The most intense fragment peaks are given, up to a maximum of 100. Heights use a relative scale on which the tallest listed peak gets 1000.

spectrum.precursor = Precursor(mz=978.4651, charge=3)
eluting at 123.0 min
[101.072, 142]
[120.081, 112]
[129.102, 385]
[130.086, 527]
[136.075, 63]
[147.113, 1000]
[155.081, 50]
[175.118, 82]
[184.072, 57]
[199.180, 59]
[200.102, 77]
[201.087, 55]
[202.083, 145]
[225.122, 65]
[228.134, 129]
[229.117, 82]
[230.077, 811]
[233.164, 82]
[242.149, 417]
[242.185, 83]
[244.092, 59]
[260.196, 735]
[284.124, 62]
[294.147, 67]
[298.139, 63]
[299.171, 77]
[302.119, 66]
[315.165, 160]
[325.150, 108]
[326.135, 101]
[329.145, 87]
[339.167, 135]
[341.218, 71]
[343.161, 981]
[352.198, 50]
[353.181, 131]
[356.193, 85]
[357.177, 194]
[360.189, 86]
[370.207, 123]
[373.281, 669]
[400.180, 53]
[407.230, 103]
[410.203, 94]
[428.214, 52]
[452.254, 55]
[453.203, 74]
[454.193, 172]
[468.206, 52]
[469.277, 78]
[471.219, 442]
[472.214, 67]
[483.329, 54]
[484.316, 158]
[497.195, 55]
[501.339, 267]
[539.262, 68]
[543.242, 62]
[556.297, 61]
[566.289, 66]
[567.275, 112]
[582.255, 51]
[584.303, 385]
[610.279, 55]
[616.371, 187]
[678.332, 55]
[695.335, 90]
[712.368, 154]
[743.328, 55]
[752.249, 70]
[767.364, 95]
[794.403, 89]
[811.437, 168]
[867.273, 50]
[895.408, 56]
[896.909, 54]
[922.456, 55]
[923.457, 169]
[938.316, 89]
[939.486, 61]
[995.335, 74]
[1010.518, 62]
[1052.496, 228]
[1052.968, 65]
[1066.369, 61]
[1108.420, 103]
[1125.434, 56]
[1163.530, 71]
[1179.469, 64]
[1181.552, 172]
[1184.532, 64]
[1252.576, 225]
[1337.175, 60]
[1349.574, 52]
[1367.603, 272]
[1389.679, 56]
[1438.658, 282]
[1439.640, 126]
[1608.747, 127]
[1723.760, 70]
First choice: NDLQLQVQAEADGLADAEERC(triox)DQLIK (0.90)
Modifications: trioxidation on C21
Formula: C119H197N35O49S
Calculated monoisotopic mass: 2932.3720 Da
Error: +0.5 ppm
Share of listed intensity explained: 80%
Bonds covered: 22 of 25
Protein's organism: Mus musculus
Precursor neutral mass: 2932.373 Da
Residues the ladder does not order: N1-D2, E10-A11, G13-L14
Ion assignments: immonium Q (101.072); y(1)-H2O (129.102); y(1)-NH3 (130.086); y(1) (147.113); int. QA (200.102); int. AE (201.087); a(2) (202.083); int. QV (228.134); int. DL (229.117); b(2) (230.077); int. LQ (242.149); y(2)-H2O (242.185); int. DQ (244.092); y(2) (260.196); int. VQA (299.171); a(3) (315.165); b(3)-H2O (325.150); b(3)-NH3 (326.135); int. QAE (329.145); int. LQV (341.218); b(3) (343.161); int. QVQ (356.193); int. DLQ (357.177); int. QLQ (370.207); y(3) (373.281); int. QAEA (400.180); int. VQAE (428.214); b(4)-H2O (453.203); b(4)-NH3 (454.193); int. QLQV (469.277); b(4) (471.219); y(4)-H2O (483.329); y(4)-NH3 (484.316); y(4) (501.339); b(5)-H2O (566.289); b(5)-NH3 (567.275); b(5) (584.303); y(5) (616.371); b(6)-NH3 (695.335); b(6) (712.368); y(6) (767.364); b(7)-NH3 (794.403); b(7) (811.437); b(8)-NH3 (922.456); y(7) (923.457); b(8) (939.486); b(9) (1010.518); y(8) (1052.496); y(19)-H2O²⁺ (1052.968); y(9)-H2O (1163.530); y(9) (1181.552); y(10) (1252.576); y(11)-H2O (1349.574); y(11) (1367.603); y(12) (1438.658); y(14) (1608.747); y(15) (1723.760)

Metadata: Sample from Mus musculus. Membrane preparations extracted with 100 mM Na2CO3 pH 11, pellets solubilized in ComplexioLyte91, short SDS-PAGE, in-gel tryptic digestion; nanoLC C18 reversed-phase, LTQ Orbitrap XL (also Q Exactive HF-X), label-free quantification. Sample details: genotype: wild type; material: skeletal muscle; extract: integral membrane fraction (carbonate-extracted); time: adult. The enzyme used for digestion was trypsin.